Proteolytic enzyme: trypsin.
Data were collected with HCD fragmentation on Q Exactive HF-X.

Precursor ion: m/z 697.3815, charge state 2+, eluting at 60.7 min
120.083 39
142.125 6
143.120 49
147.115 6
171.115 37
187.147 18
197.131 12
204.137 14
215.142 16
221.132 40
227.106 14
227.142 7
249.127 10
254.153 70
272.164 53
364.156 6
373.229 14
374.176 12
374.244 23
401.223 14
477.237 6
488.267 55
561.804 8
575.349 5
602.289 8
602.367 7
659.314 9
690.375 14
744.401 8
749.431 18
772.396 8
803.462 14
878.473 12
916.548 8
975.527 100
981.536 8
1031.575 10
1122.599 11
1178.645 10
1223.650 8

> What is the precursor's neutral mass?
1392.748 Da [(m/z − 1.00728) × 2].

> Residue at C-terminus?
K, lysine.

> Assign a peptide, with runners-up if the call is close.
GITFPEFIDGIGK (very high)

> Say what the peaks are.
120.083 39 immonium F
142.125 6 unknown
143.120 49 a2
147.115 6 y1
171.115 37 b2
187.147 18 int(IT-CO)
197.131 12 int(IT-H2O)
204.137 14 y2
215.142 16 int(IT)
221.132 40 int(TF-CO)
227.106 14 int(PE)
227.142 7 unknown
249.127 10 int(TF)
254.153 70 b3-H2O
272.164 53 b3
364.156 6 unknown
373.229 14 unknown
374.176 12 int(FPE)
374.244 23 y4
401.223 14 b4-H2O
477.237 6 unknown
488.267 55 y9++
561.804 8 y10++
575.349 5 unknown
602.289 8 int(PEFID)
602.367 7 unknown
659.314 9 int(PEFIDG)
690.375 14 unknown
744.401 8 unknown
749.431 18 y7
772.396 8 unknown
803.462 14 unknown
878.473 12 y8
916.548 8 unknown
975.527 100 y9
981.536 8 unknown
1031.575 10 unknown
1122.599 11 y10
1178.645 10 unknown
1223.650 8 y11

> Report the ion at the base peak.
m/z 975.527, ion y9, the last 9 residues (PEFIDGIGK), charge 1+.